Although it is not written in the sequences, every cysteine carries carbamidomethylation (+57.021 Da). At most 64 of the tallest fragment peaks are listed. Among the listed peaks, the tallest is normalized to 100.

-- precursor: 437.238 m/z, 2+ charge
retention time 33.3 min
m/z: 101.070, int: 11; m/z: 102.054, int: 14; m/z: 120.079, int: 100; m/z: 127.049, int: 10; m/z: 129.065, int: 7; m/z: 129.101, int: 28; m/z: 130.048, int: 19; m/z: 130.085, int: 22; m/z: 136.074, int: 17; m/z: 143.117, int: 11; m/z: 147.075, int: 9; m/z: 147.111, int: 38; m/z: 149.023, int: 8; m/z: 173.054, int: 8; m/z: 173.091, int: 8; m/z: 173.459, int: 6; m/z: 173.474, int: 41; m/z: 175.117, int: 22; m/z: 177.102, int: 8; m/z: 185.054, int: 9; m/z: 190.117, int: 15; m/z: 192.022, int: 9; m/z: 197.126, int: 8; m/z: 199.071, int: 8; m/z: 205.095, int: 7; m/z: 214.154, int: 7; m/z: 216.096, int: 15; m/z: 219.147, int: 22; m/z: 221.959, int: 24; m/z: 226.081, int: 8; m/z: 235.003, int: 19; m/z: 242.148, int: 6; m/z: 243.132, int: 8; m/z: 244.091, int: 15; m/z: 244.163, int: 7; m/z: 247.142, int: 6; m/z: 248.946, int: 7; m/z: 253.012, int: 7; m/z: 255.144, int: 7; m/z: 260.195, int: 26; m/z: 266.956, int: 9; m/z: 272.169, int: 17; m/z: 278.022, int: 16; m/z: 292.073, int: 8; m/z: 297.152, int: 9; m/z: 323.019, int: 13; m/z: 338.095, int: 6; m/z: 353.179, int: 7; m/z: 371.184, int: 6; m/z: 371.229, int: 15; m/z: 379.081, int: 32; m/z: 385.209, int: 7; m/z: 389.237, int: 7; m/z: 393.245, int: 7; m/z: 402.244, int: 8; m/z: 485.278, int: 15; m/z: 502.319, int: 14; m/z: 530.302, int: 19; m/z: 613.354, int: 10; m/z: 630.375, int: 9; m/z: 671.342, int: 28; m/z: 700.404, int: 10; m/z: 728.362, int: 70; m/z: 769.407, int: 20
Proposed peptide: NEQLEIK
Conf.: 0.50
Also possible: NEQIEIK (0.50)
Annotation (first sequence): [(101.070, "Q immonium"), (102.054, "E immonium"), (129.101, "y1-18"), (130.085, "y1-17"), (147.111, "y1"), (216.096, "a2"), (226.081, "b2-18"), (244.091, "b2"), (260.195, "y2"), (371.229, "y3-18"), (389.237, "y3"), (502.319, "y4"), (613.354, "y5-17"), (630.375, "y5")]

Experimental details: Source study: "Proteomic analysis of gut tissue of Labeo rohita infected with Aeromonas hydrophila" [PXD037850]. Sample source (organism): Labeo rohita. Recorded for this sample: material: intestine tissue; treatment: vehicle (PBS injection); time: 48 hours post infection. Digestion: trypsin. The instrument in this experiment was Orbitrap Fusion; ions were fragmented by HCD.